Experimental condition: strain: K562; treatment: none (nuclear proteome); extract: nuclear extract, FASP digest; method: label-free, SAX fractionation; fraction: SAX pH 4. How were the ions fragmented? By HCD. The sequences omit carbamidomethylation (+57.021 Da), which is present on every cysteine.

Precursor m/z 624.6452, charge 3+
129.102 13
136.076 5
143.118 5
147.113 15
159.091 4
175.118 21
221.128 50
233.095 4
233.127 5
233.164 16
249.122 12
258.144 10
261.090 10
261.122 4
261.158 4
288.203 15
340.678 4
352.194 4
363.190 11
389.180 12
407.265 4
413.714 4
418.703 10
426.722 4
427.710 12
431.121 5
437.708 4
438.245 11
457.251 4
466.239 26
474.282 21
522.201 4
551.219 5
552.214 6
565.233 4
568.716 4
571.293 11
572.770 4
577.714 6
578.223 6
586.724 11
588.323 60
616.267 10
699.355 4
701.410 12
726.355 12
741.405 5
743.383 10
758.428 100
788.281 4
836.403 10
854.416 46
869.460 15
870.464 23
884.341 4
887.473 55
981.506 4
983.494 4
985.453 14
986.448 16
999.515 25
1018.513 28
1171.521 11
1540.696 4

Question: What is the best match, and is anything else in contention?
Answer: GGTLHPYQMEGLNWLR
Match confidence: 99%
Also possible: none close

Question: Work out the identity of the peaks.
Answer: immonium Y 136.076, immonium W 159.091, y1 175.118, ME-CO internal 233.095, PY-CO internal 233.127, ME internal 261.090, PY internal 261.122, y2 288.203, PYQ internal 389.180, b8-H2O^2+ 418.703, b8^2+ 427.710, a5 438.245, y3-NH3 457.251, b5 466.239, y3 474.282, YQME internal 552.214, y4-NH3 571.293, y4 588.323, y5 701.410, b7 726.355, y6-NH3 741.405, y6 758.428, b8-H2O 836.403, b8 854.416, y7-H2O 869.460, y7 887.473, b9 985.453, b9 iso1 986.448, y8 1018.513, b11 1171.521

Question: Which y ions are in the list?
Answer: y1, y2, y3, y4, y5, y6, y7 and y8.